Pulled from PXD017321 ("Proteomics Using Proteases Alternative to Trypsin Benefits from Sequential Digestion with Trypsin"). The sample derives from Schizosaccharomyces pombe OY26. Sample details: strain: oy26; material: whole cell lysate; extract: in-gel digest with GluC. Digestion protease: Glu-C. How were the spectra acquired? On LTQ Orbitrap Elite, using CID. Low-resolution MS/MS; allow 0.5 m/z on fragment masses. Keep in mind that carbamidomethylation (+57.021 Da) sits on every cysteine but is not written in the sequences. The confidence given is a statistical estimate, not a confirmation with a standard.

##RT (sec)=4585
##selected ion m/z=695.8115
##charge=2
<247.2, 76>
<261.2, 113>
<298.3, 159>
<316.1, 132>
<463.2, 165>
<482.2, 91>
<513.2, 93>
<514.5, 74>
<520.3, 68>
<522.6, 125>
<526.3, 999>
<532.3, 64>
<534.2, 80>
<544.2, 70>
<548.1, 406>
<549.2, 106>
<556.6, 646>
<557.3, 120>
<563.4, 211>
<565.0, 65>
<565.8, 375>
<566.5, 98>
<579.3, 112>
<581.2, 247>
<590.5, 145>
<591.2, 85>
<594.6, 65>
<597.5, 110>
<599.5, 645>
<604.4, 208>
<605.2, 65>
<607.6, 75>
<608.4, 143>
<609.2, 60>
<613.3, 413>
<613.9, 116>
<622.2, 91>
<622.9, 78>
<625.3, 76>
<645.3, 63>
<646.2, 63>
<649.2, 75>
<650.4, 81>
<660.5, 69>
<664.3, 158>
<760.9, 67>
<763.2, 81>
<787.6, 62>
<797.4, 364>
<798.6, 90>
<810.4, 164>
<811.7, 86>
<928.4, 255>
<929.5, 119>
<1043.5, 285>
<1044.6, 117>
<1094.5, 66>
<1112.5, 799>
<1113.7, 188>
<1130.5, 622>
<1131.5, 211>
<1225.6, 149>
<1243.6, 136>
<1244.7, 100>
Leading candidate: SGHISVTDMDSIE
Estimated probability: 99%
Error: +0.2 ppm; Share of listed intensity explained: 43%; Bond coverage: 7 of 12; Source protein: Ubiquitin-activating enzyme E1 1 (ptr3, O94609); Residues: 456-468; Organism: Schizosaccharomyces pombe; Neutral mass: 1389.608 Da
Marked peaks: 261.2 (y2) | 463.2 (y4) | 810.4 (y7) | 482.2 (b5) | 581.2 (b6) | 797.4 (b8) | 928.4 (b9) | 1043.5 (b10) | 1130.5 (b11) | 565.8 (b11²⁺) | 1243.6 (b12) | 563.4 (b6-H2O) | 664.3 (b7-H2O) | 1112.5 (b11-H2O) | 1225.6 (b12-H2O) | 798.6 (b8 iso1) | 929.5 (b9 iso1) | 1044.6 (b10 iso1) | 1113.7 (b11-H2O iso1) | 1131.5 (b11 iso1) | 1244.7 (b12 iso1)